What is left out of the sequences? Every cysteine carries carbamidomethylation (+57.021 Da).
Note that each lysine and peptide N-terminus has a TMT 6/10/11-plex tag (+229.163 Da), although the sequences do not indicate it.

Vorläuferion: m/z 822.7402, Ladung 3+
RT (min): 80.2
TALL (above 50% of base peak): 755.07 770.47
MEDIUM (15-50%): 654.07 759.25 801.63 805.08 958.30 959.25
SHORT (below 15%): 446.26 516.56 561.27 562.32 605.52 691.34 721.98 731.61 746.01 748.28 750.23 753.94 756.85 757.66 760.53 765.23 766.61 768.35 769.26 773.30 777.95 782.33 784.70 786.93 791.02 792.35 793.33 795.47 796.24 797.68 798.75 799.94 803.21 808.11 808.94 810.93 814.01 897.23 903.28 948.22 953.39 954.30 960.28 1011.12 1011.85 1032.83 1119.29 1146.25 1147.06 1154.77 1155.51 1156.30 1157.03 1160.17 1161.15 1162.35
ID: TDDKICDSDPAQMENIR
Posterior probability: 98%
PTMs: only the fixed ones; Chemical formula: C95[13C]8H170N26[15N]2O37S2; Monoisotopic mass: 2465.1932 Da; Matched intensity: 45%; Neutral mass: 2465.199 Da
Assignments: 958.30 is y8, 1160.17 is y10, 953.39 is y14^2+, 561.27 is b3, 654.07 is b7^2+, 755.07 is b9^2+, 746.01 is b9-18^2+, 562.32 is b3 M+1, 959.25 is y8 M+1, 1161.15 is y10 M+1

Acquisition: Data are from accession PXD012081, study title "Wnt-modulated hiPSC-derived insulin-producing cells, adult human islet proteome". Sample source (organism): Homo sapiens. Recorded for this sample: run type: fraction series; material: hiPSC-derived pancreatic endocrine cells and adult pancreatic islets (mixed in TMT pool); extract: basic pH reversed-phase peptide fraction. Proteins were cut into peptides with trypsin. For these measurements the instrument was Orbitrap Fusion and fragmentation was done by CID. Fragment tolerance: 0.5 m/z.